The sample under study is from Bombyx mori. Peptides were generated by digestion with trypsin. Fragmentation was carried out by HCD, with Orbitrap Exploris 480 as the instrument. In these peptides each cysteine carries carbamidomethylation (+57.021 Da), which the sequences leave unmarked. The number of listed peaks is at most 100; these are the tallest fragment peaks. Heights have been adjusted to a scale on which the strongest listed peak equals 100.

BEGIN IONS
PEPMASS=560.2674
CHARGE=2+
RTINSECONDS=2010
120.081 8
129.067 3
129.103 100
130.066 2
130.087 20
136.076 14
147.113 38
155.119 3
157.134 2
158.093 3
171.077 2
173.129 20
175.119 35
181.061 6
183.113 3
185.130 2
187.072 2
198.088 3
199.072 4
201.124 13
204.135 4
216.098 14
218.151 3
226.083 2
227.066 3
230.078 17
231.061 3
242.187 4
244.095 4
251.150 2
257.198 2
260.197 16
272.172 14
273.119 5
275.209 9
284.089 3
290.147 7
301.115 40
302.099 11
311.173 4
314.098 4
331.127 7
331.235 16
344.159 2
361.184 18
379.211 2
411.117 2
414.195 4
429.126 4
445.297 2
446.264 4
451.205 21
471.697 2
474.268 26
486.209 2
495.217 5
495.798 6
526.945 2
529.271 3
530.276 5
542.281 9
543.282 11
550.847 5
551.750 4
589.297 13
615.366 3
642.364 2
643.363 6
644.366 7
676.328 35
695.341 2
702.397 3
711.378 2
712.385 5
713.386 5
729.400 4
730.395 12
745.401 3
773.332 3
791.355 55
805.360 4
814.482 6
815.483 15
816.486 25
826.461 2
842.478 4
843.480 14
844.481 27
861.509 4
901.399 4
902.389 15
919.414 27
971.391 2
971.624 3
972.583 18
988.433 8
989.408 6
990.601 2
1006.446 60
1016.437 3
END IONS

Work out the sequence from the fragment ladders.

The precursor, m/z 560.2674 with charge state 2+, has neutral mass 1118.520 Da.

With water plus a proton (19.018) as the starting point, the y ladder from the C-terminus reads:
y1 175.119: +156.101 = R
y2 290.147: +115.028 = D
y3 361.184: +71.037 = A
y4 474.268: +113.084 = L/I
y5 589.297: +115.029 = a mass that would fit D
y6 676.328: +87.031 = S
y7 791.355: +115.027 = D
y8 919.414: +128.059 = Q
y9 1006.446: +87.032 = S
Difference between MH+ and the last y ion: 113.08 = L/I

That gives LSQDS[gap 115.029]LADR; these steps do not settle the rest. Read L as L or I.

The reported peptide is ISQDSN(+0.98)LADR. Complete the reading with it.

- N(+0.98): calculated 115.027, observed 115.029
Calculated mass 1118.520 Da; observed 1118.520 Da.

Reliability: high, 99%
Ions assigned: 175.119 y1+, 290.147 y2+, 361.184 y3+, 474.268 y4+, 589.297 y5+, 676.328 y6+, 791.355 y7+, 919.414 y8+, 1006.446 y9+, 201.124 b2+, 158.093 y1-NH3+, 273.119 y2-NH3+, 344.159 y3-NH3+, 901.399 y8-H2O+, 902.389 y8-NH3+, 451.205 y8-H2O++, 988.433 y9-H2O+, 495.217 y9-NH3++, 183.113 b2-H2O+, 311.173 b3-H2O+, 173.129 a2+, 551.750 parent-NH3++, 331.127 internal SQD